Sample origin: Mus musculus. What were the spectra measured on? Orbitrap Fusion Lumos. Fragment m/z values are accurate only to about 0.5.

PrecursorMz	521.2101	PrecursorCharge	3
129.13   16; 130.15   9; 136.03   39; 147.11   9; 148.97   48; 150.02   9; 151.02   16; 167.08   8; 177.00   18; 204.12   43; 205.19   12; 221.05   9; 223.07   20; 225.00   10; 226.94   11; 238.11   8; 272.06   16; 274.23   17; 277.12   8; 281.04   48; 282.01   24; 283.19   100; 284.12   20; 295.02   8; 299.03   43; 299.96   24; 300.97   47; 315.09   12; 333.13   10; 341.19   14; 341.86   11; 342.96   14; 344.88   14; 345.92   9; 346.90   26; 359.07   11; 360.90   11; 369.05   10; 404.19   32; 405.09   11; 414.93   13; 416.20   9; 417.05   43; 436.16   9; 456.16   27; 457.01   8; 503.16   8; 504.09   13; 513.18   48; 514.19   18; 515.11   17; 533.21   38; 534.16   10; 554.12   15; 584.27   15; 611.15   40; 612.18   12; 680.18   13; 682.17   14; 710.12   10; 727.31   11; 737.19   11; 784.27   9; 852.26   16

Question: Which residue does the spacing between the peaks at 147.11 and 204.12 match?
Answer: The gap amounts to 57.01; the matching residue is glycine (G) at residue mass 57.02.

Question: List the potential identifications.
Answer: {"RDS[Phospho]DGVDGFEAEGK": "near certain"}

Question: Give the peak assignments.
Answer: 129.13: a1 | 147.11: y1 | 167.08: y3^2 | 204.12: y2 | 272.06: b2 | 333.13: y3 | 404.19: y4 | 405.09: y4+i | 456.16: b4-H3PO4 | 457.01: b4-H3PO4+i | 513.18: b5-H3PO4 | 514.19: b5-H3PO4+i | 533.21: y5 | 534.16: y5+i | 554.12: b4 | 611.15: b5 | 612.18: b5+i | 680.18: y6 or b12^2 | 727.31: b7-H3PO4 | 784.27: b8-H3PO4 | 852.26: y8

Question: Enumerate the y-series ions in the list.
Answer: y1, y2, y3, y4, y5 and y8.

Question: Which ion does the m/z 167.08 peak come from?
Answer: Ion: y3^2. m/z: 167.08. Corresponds to the last 3 residues (EGK), charge 2+.